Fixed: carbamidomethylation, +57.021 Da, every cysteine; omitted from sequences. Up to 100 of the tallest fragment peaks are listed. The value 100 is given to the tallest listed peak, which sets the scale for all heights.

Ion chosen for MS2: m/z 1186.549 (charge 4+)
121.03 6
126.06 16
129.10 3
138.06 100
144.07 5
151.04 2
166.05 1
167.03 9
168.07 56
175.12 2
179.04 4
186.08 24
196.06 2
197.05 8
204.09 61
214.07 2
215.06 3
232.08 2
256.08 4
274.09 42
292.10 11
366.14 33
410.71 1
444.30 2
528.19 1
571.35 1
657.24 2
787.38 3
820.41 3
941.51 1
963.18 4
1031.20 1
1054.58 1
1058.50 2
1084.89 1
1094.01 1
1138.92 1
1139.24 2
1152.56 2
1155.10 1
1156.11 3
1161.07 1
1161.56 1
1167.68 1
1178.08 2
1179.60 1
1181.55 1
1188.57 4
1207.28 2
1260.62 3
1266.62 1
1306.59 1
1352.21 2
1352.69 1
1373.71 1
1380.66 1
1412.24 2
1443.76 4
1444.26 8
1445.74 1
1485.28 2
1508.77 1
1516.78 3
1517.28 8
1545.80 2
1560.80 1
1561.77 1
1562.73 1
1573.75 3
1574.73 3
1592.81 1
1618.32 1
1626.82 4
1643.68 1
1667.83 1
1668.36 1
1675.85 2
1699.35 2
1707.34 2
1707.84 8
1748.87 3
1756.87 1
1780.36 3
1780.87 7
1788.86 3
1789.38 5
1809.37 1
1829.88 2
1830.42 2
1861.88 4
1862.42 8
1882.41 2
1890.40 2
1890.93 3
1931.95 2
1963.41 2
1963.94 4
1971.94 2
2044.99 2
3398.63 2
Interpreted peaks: 138.06 ox HexNAc fragment | 144.07 ox HexNAc fragment | 168.07 ox HexNAc-2H2O | 175.12 y1+ | 186.08 ox HexNAc-H2O | 204.09 ox HexNAc | 274.09 ox NeuAc-H2O | 292.10 ox NeuAc | 366.14 ox HexHexNAc | 410.71 y6++ | 444.30 y3+ | 528.19 ox Hex2HexNAc | 571.35 b5+ | 657.24 ox HexHexNAcNeuAc | 820.41 y6+ | 941.51 b8+ | 1054.58 b9+ | 1167.68 b10+ | 1443.76 Y1++ | 1444.26 Y1++ iso1 | 1516.78 y13+ | 1618.32 Y2+Fuc++ | 1707.34 Y4++
First choice: KIESINQQLLPLGN(+2059.73)ISDNM(+15.99)DRIR - very likely
Modified residues: an N-glycan of composition HexNAc4Hex5Fuc1NeuAc1 on N14 and oxidation on M19 | Elemental formula: C192H324N40O95S | Share of listed intensity explained: 63% | Backbone bonds with an ion: 7 of 22 | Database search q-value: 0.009 | Protein match: Laminin subunit alpha-3 (LAMA3, Q16787) | Residues: 2352-2374 | Species: Homo sapiens

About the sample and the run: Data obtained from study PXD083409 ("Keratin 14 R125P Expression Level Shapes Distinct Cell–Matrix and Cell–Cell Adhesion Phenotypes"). The sample was obtained from Homo sapiens. Protease used: trypsin. Instrument of acquisition: Q Exactive HF.